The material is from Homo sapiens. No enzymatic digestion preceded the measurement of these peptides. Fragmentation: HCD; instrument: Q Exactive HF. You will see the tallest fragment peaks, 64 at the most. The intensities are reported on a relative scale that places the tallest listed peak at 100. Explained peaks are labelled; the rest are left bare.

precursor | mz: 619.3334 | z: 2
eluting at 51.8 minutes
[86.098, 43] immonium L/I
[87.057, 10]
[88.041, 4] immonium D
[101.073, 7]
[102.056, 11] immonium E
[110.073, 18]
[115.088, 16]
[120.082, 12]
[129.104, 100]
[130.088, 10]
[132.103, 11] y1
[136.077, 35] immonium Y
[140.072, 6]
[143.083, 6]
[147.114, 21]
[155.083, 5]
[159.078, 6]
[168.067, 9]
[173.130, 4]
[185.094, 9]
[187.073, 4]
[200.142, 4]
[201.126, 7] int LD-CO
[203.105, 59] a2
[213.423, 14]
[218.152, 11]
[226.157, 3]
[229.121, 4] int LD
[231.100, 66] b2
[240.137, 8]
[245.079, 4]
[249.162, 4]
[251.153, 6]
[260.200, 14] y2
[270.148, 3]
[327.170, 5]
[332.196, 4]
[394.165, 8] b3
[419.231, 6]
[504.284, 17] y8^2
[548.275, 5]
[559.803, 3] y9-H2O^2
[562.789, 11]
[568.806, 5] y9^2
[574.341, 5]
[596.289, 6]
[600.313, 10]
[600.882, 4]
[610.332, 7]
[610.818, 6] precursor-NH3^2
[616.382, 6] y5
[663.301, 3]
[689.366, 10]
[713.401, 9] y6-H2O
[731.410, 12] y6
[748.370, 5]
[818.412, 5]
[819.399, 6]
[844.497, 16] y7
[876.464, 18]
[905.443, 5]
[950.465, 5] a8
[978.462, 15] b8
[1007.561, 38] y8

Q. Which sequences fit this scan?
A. TEYLDRAEKL [confident, 99%]

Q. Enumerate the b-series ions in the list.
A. b2, b3 and b8.

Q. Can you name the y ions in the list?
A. y1, y2, y5, y6, y7, y8 and y9.